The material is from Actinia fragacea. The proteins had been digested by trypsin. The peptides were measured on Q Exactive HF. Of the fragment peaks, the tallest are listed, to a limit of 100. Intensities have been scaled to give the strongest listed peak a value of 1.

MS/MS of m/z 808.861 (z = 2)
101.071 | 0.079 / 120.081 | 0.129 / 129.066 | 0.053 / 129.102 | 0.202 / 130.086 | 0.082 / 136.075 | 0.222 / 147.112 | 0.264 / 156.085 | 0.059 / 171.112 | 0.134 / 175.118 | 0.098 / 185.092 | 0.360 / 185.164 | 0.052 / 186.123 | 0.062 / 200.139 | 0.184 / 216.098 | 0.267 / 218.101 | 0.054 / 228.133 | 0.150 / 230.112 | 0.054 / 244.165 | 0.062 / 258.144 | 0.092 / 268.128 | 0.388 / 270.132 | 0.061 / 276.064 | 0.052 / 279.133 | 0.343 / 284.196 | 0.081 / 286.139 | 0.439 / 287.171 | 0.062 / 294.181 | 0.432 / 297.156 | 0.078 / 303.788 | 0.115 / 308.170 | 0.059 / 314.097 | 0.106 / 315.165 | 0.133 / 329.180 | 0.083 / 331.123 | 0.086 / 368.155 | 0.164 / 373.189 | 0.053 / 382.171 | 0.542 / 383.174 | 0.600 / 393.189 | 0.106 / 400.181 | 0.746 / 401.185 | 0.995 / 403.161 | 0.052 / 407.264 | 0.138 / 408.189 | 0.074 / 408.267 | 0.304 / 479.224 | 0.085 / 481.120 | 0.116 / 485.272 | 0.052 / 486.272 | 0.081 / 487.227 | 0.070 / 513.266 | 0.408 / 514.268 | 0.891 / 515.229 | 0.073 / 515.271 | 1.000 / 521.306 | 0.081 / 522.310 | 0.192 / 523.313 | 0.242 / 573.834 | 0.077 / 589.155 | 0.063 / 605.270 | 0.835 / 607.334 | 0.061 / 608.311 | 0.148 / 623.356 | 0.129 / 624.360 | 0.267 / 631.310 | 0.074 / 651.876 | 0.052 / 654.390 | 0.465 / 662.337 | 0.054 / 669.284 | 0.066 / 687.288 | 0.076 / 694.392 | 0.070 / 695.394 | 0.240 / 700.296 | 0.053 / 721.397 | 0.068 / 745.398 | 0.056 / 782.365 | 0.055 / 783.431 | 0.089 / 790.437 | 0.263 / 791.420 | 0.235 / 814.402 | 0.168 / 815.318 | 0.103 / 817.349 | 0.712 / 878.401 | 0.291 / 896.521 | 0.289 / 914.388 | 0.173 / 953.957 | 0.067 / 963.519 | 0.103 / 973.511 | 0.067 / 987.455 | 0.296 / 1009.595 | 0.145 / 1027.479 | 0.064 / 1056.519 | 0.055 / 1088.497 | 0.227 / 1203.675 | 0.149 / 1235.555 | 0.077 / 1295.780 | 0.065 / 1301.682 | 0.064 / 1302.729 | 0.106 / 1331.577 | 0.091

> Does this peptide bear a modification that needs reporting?
No, none to report.

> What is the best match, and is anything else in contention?
  DGLGDATGIPDPDMSR	0.99

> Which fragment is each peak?
605.27 y5; 817.35 y7; 286.14 b3; 268.13 b3-H2O; 987.46 y9; 1088.50 y10; 393.19 y3; 175.12 y1; 258.14 a3; 1331.58 y13; 687.29 b8; 669.28 b8-H2O; 782.37 b9-H2O

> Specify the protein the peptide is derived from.
Inosine-uridine preferring nucleoside hydrolase-like (LOC116304388, A0A6P8ISL4, Actinia tenebrosa), residues 87 to 102.

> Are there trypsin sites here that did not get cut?
There are none.

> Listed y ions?
y1, y3, y5, y7, y9, y10 and y13.